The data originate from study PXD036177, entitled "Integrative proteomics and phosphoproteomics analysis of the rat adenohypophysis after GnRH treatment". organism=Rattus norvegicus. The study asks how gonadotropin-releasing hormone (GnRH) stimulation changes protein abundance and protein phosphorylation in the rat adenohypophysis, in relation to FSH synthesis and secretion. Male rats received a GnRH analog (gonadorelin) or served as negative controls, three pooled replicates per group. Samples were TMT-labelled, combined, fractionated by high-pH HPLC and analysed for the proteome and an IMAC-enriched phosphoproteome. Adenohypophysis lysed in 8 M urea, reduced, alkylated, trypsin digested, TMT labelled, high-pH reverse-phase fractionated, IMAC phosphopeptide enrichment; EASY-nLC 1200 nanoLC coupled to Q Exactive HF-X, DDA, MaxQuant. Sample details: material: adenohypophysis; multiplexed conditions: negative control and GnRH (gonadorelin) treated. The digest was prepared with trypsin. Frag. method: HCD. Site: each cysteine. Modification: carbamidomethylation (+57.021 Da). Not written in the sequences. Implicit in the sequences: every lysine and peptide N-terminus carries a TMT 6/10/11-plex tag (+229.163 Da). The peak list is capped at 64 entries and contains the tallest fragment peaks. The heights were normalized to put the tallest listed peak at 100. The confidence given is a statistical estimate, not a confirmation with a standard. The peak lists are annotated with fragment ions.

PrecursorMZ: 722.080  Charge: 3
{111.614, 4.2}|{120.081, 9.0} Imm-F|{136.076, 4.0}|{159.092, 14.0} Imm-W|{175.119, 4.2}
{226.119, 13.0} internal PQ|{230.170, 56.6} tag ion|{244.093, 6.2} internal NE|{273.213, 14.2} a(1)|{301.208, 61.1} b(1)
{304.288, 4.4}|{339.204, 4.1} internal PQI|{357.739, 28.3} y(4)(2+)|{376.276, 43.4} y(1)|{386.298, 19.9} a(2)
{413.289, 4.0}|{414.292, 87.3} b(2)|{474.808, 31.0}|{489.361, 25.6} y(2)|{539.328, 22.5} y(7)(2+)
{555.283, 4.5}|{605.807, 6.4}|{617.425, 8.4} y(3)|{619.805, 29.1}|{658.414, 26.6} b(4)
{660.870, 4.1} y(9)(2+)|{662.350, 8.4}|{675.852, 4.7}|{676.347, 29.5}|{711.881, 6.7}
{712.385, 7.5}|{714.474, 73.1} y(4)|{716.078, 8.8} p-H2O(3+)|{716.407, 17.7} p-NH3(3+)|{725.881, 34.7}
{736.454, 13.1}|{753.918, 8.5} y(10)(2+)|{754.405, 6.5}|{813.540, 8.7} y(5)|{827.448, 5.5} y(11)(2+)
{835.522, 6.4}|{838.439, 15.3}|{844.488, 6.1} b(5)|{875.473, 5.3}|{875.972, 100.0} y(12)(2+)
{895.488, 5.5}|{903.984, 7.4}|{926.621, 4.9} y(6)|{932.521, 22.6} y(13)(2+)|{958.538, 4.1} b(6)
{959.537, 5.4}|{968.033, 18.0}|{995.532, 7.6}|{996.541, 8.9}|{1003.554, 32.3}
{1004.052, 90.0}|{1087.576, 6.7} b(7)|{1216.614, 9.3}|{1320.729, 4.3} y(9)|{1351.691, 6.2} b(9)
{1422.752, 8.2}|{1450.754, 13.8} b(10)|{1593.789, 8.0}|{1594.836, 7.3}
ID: ALPFWNEEIVPQIK + a sodium ion in place of a proton (+21.982 Da) (site open)
How sure: 0.90
Protein: Phosphoglycerate mutase 1 (Pgam1, P25113); Species: Rattus norvegicus; Precursor neutral mass: 2163.218 Da